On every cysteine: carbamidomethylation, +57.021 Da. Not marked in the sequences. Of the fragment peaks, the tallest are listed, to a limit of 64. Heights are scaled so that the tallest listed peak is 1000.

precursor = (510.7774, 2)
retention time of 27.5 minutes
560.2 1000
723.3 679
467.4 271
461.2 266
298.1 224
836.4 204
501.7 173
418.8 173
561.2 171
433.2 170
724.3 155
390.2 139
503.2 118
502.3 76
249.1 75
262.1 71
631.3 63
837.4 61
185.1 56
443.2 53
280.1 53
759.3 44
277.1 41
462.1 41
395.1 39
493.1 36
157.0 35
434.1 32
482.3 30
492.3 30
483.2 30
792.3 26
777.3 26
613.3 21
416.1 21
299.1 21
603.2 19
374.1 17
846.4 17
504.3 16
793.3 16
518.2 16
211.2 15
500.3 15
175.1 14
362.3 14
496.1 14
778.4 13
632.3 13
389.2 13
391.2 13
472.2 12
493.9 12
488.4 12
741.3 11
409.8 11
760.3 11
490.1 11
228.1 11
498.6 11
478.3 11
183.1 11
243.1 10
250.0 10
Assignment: SPLYGLQSR
Probability: 99%
Mods: none
Monoisotopic mass: 1019.5400 Da
Precursor error: +0.2 ppm
Bond coverage: 7 of 8
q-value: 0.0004
Observed mass: 1019.540 Da
Order taken from the database: S8-R9
Matched peaks:
560.2 1000 y5
723.3 679 y6
467.4 271 y8^2+
461.2 266 b4
298.1 224 b3
836.4 204 y7
501.7 173 parent-H2O^2+
418.8 173 y7^2+
561.2 171 y5 13C
433.2 170 a4
724.3 155 y6 13C
390.2 139 y3
503.2 118 y4
502.3 76 ?
249.1 75 ?
262.1 71 y2
631.3 63 b6
837.4 61 y7 13C
185.1 56 b2
443.2 53 b4-H2O
280.1 53 b3-H2O
759.3 44 b7
277.1 41 ?
462.1 41 b4 13C
395.1 39 ?
493.1 36 ?
157.0 35 ?
434.1 32 ?
482.3 30 ?
492.3 30 ?
483.2 30 ?
792.3 26 ?
777.3 26 ?
613.3 21 b6-H2O
416.1 21 ?
299.1 21 ?
603.2 19 ?
374.1 17 ?
846.4 17 ?
504.3 16 y4 13C
793.3 16 ?
518.2 16 ?
211.2 15 ?
500.3 15 ?
175.1 14 ?
362.3 14 ?
496.1 14 ?
778.4 13 ?
632.3 13 b6 13C
389.2 13 ?
391.2 13 y3 13C
472.2 12 ?
493.9 12 ?
488.4 12 ?
741.3 11 ?
409.8 11 ?
760.3 11 b7 13C
490.1 11 ?
228.1 11 ?
498.6 11 ?
478.3 11 ?
183.1 11 ?
243.1 10 ?
250.0 10 ?

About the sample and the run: Sample conditions: run type: standard; material: synthetic tryptic peptide pool. These are CID spectra acquired on Orbitrap Fusion ETD. Low-resolution MS/MS; allow 0.5 m/z on fragment masses. These are synthetic peptides, not a digest.